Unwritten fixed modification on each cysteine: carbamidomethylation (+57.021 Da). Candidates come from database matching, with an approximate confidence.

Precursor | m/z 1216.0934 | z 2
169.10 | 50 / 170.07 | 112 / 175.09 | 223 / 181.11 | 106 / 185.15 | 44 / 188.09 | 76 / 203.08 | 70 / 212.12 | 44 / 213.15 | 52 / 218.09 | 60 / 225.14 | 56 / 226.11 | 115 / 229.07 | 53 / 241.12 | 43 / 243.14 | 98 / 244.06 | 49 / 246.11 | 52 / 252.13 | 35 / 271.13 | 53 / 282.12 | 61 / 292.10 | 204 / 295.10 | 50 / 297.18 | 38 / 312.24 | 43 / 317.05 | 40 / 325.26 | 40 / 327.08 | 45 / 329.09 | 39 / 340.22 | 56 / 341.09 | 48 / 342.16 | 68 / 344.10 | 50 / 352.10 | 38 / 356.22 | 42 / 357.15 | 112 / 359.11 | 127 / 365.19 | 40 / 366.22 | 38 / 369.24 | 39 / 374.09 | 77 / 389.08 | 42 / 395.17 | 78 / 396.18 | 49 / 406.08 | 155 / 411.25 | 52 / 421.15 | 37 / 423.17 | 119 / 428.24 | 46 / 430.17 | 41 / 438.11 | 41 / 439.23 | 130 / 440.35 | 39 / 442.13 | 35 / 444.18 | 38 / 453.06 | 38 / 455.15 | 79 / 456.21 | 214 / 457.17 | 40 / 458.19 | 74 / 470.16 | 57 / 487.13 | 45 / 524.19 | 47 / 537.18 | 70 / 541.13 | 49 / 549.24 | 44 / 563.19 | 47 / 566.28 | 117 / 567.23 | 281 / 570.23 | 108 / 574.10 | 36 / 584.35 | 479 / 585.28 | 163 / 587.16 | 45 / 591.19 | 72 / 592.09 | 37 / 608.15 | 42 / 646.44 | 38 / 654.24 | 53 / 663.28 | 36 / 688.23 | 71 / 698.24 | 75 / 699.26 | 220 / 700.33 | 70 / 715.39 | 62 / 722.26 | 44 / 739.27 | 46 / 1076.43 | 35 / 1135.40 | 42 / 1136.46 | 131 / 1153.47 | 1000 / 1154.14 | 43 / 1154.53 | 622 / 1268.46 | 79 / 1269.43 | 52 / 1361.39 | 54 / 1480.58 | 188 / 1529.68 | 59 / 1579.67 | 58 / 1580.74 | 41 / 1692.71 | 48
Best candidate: AMYQNMLVVIDPNQDDQPALR, probability 99%
PTMs: none
Molecular formula: C104H167N29O34S2
Monoisotopic mass: 2430.1672 Da
Error: +2.1 ppm
Cleavages seen: 11 of 20
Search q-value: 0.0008
Taxon: Escherichia coli
Measured neutral mass: 2430.172 Da
Residues the ladder does not order: A1-M2, Y3-N5, V9-I10, P12-D15, A19-R21
Assignments:
  1153.47 y10
  584.35 y5
  567.23 y5-NH3
  175.09 y1 or a2
  699.26 y6
  456.21 y4
  1480.58 y13
  585.28 y5 isotope
  1136.46 y10-NH3
  439.23 y4-NH3
  359.11 y3
  566.28 y5-H2O
  1268.46 y11
  591.19 b5-NH3
  203.08 b2
  700.33 y6 isotope
  342.16 y3-NH3
  1579.67 y14
  271.13 y2-NH3
  1269.43 y11 isotope
  1692.71 y15
  739.27 b6
  722.26 b6-NH3
  608.15 b5
  438.11 y4-H2O
  1580.74 y14 isotope
  457.17 y4 isotope
  440.35 y4-NH3 isotope
  592.09 b5-NH3 isotope

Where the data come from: Species sampled: Escherichia coli. The proteins had been digested by trypsin. The mass spectrometer used for acquisition was Orbitrap Fusion Lumos. MS2 resolution: low (0.5 m/z tolerance).